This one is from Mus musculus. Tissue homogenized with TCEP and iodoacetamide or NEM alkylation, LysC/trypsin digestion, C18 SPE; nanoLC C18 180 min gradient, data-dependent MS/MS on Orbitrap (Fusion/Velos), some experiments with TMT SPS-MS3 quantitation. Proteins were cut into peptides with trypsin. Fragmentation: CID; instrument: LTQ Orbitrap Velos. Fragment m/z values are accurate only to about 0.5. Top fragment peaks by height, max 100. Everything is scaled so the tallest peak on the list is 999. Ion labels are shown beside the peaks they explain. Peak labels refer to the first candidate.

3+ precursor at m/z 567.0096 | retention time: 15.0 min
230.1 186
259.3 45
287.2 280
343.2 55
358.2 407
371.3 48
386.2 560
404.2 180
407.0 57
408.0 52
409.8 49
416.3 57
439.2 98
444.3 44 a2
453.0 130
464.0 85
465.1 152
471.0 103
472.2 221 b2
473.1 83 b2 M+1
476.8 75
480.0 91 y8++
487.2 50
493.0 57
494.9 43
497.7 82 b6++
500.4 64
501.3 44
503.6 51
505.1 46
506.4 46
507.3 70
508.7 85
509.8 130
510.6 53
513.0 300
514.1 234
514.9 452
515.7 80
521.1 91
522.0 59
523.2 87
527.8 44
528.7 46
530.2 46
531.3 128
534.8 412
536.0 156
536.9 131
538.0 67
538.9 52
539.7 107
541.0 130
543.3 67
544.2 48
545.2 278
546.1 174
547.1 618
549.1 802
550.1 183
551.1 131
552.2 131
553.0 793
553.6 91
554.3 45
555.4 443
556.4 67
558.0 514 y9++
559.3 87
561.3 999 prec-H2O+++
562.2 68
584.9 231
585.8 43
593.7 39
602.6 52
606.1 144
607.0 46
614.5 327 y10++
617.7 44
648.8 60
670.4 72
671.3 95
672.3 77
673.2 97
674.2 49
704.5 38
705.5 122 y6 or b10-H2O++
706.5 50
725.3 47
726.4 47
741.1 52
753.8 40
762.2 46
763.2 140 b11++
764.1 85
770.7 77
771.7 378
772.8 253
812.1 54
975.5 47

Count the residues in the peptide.
12 residues.

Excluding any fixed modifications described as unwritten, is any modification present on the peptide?
Yes, this peptide has a TMT 6/10/11-plex tag on the N-terminus.

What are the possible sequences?
(+229.16)-LELRPRPHQAPR
Reliability: 0.90
Other possibilities: none

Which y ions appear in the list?
y8, y9 and y10.

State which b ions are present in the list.
b2, b6 and b11.

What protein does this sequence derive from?
Hormone-sensitive lipase (Lipe, P54310), residues 329 to 340.

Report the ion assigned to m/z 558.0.
At m/z 558.0: y9++, corresponding to the last 9 residues (RPRPHQAPR), charge 2+.